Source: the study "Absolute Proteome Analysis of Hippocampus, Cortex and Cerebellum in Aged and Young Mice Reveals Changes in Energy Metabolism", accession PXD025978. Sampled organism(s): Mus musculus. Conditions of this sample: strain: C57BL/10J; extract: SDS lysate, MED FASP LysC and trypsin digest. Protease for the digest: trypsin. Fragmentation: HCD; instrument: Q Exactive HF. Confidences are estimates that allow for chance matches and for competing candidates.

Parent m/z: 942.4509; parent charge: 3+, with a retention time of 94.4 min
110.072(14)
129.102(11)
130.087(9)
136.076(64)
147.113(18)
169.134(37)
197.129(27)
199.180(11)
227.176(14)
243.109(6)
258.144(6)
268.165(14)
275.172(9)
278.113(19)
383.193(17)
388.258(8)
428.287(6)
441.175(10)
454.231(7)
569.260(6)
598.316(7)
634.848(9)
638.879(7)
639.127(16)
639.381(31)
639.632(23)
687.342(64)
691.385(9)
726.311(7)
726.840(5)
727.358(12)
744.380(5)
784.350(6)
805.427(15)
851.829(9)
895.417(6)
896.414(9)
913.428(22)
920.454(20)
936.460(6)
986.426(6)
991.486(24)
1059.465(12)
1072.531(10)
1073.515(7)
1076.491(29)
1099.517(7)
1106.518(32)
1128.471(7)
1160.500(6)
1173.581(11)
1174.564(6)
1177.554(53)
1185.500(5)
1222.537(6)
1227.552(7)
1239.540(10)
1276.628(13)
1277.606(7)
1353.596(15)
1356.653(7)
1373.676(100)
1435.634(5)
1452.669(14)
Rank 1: LLNQEEGEYYNVPVADADNCSLLQK - almost certain
Mods: none
Chemical formula: C122H189N31O44S
Theoretical neutral mass: 2824.3225 Da
Explained intensity: 75%
Organism: Mus musculus
Observed mass: 2824.331 Da
Stretches of unproven order: N3-E5, G7-E8, Y10-N11, C20-L22
Peak annotations:
ion	m/z
y13	1373.676
imm Y	136.076
y13²⁺	687.342
y11	1177.554
internal VP-CO	169.134
y10	1106.518
b9	1076.491
internal VP	197.129
y9	991.486
b8	913.428
y8	920.454
internal YN	278.113
y1	147.113
internal PVAD	383.193
y7	805.427
b11	1353.596
internal PVA	268.165
b12	1452.669
b2	227.176
y12	1276.628
b9-NH3	1059.465
b6	727.358
a2	199.180
y1-H2O	129.102
internal YYN	441.175
y1-NH3	130.087
y2	275.172
y6	691.385
y3	388.258
b5	598.316
internal PVADA	454.231
internal NQ	243.109
b10-NH3	1222.537
b8-H2O	895.417
y2-NH3	258.144
internal PVADAD	569.260
b12-NH3	1435.634